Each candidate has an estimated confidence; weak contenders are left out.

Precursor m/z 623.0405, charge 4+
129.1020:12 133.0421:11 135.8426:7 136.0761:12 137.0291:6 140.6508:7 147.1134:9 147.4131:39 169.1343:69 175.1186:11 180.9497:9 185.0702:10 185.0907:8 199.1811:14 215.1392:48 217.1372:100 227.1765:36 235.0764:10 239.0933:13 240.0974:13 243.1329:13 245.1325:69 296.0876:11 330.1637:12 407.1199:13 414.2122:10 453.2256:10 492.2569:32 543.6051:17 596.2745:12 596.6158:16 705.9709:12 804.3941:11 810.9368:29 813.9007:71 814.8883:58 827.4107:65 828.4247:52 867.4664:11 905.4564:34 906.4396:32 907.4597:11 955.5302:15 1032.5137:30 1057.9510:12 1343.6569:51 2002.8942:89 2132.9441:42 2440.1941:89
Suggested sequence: LMIETDC(+57.02)PWC(+57.02)EVKPTHPGYR
Reliability: 0.90
Modified residues: carbamidomethylation on C7 and carbamidomethylation on C10; Calculated mass: 2488.1338 Da; Error: -0.3 ppm; Bonds covered: 8 of 19; Protein: Deoxyribonuclease TATDN1 (LOC113502851, A0A7E5WI65); Organism: Trichoplusia ni
Marked peaks:
y1 +R	175.1186
y4 +PGY	492.2569
y7 +PTH	827.4107
y7^2	414.2122
y11	1343.6569
y13^2 +PW	813.9007
y14^3 +C(+57.02)	596.2745
y16 +TD	2002.8942
b2 +LM	245.1325
y17-NH3^2	1057.9510
a2	217.1372
C(cam) immonium	133.0421
Y immonium	136.0761

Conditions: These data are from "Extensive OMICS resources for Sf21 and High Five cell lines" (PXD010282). Species in the dataset: Spodoptera frugiperda and Trichoplusia ni. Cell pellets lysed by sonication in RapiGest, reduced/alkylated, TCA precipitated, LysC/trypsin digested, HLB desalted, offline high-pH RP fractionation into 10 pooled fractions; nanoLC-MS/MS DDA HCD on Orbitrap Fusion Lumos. Proteolytic enzyme: trypsin. Peaks come from MaxQuant's processed lists, in which most multiply charged fragments are given as 1+.